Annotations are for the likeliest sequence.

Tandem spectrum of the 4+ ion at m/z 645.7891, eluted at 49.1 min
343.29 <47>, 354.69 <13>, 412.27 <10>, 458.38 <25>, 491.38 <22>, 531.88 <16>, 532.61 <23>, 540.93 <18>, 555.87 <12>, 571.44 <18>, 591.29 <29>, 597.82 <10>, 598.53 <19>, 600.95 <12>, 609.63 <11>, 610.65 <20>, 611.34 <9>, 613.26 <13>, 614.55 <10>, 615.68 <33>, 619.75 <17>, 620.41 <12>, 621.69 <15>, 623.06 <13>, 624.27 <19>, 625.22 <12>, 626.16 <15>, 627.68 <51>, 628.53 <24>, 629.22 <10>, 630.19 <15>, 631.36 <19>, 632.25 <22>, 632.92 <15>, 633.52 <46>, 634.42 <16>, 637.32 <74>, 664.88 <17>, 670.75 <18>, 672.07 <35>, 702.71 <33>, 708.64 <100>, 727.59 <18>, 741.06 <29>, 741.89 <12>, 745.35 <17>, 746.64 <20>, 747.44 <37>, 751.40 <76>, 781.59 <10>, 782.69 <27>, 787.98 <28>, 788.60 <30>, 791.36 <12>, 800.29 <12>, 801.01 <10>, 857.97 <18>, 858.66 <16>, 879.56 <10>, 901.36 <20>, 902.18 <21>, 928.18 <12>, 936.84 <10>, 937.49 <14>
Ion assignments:
m/z 343.29: y3 +APR
m/z 571.44: y5 +ID
m/z 672.07: y11(2+)
m/z 857.97: y14(2+) +DEQ
m/z 555.87: b10(2+)
m/z 879.56: b15(2+)
m/z 458.38: y4 or b4
m/z 491.38: b9(2+) or y12(3+)
Best hit: SNQKPSHSDEQFDQEDHIDAPR (0.99)
Modifications: none | Mass error: +0.0 ppm | Intensity explained: 13% | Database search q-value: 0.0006 | Source protein: Target of rapamycin complex 1 subunit TCO89 (TCO89, Q08921) | Taxon: Saccharomyces cerevisiae

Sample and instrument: The sample analysed here came from Saccharomyces cerevisiae. Sample conditions: material: mother cells; treatment: alpha-factor synchronization; time: one cell cycle after G1 release; fraction: fraction 5. Proteins were proteolysed with trypsin. Instrument used: LTQ Orbitrap. Expect fragment mass errors of up to 0.5 m/z.